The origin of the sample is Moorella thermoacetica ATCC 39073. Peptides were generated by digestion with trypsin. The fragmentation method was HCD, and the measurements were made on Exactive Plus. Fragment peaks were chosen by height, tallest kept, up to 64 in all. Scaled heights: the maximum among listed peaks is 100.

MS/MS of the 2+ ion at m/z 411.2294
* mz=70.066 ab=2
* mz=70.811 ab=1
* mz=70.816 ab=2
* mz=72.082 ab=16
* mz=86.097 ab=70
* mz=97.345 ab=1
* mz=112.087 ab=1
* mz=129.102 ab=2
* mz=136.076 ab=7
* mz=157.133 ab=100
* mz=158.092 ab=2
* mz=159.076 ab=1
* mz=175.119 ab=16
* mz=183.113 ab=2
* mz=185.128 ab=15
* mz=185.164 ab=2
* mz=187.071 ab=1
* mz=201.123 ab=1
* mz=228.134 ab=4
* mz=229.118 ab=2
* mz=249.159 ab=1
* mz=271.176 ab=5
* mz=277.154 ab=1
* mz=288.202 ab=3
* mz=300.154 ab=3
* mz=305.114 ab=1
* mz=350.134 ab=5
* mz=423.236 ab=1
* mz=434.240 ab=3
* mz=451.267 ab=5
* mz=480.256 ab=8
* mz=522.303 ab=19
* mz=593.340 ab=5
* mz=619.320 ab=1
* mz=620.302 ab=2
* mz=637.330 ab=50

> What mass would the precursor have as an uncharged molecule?
820.444 Da = 2 × (m/z − 1.00728).

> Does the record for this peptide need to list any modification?
No.

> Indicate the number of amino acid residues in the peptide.
Length: 7 residues.

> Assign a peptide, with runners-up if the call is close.
AIDAYLR, probability 99%

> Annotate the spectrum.
175.119: y1
288.202: y2
451.267: y3
522.303: y4
637.330: y5
185.128: b2
300.154: b3
158.092: y1-NH3
271.176: y2-NH3
434.240: y3-NH3
619.320: y5-H2O
620.302: y5-NH3
157.133: a2
159.076: internal-DA-CO
187.071: internal-DA
201.123: internal-ID-CO
229.118: internal-ID
249.159: internal-YL-CO
277.154: internal-YL
350.134: internal-DAY
86.097: imm(L/I)
112.087: imm(R-NH3)
136.076: imm(Y)

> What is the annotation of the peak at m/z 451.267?
At m/z 451.267: y3, corresponding to the last 3 residues (YLR), charge 1+.

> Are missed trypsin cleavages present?
No, none.

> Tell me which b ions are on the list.
b2 and b3.

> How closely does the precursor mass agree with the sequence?
Calc. m/z 411.2294, error -0.1 ppm.